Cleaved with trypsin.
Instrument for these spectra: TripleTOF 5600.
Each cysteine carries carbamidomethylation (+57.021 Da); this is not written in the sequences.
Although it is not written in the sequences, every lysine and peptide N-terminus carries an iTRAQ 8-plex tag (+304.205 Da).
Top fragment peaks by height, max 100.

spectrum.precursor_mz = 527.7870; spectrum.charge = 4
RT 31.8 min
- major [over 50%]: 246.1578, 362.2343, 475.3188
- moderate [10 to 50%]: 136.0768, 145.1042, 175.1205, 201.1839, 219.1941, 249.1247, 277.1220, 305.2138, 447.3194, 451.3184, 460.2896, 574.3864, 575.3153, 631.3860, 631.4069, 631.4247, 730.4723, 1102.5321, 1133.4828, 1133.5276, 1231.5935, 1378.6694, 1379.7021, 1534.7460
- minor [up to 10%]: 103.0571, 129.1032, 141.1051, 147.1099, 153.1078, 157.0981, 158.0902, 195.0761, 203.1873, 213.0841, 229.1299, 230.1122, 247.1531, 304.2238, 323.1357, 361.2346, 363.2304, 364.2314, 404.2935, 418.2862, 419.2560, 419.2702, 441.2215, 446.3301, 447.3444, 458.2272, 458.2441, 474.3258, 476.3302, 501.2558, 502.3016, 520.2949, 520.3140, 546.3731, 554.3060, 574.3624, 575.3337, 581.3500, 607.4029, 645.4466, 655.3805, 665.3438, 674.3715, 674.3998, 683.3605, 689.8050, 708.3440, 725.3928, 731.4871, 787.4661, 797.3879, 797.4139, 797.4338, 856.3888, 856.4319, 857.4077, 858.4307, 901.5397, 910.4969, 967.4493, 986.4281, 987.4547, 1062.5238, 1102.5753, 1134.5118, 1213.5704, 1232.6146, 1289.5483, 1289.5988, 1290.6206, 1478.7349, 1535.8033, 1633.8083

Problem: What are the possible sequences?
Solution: GIVGVFETQMQRPDAR (prob. 0.99)

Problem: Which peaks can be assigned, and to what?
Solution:
m/z 175.1205: y1
m/z 246.1578: y2
m/z 458.2441: y4
m/z 501.2558: y8++
m/z 1102.5321: y9
m/z 1231.5935: y10
m/z 1378.6694: y11
m/z 1534.7460: y13
m/z 1633.8083: y14
m/z 362.2343: b1
m/z 475.3188: b2
m/z 574.3864: b3
m/z 631.4069: b4
m/z 730.4723: b5
m/z 158.0902: y1-NH3
m/z 229.1299: y2-NH3
m/z 1213.5704: y10-H2O
m/z 447.3194: a2
m/z 129.1032: VG-CO internal
m/z 157.0981: VG internal
m/z 230.1122: TQ internal
m/z 305.2138: tag ion

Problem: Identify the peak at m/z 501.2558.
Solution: m/z: 501.2558 | Ion: y8++ | Description: the last 8 residues (QMQRPDAR), charge 2+

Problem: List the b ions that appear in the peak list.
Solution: b1, b2, b3, b4 and b5.

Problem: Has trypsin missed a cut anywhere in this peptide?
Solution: Missed cleavages: none.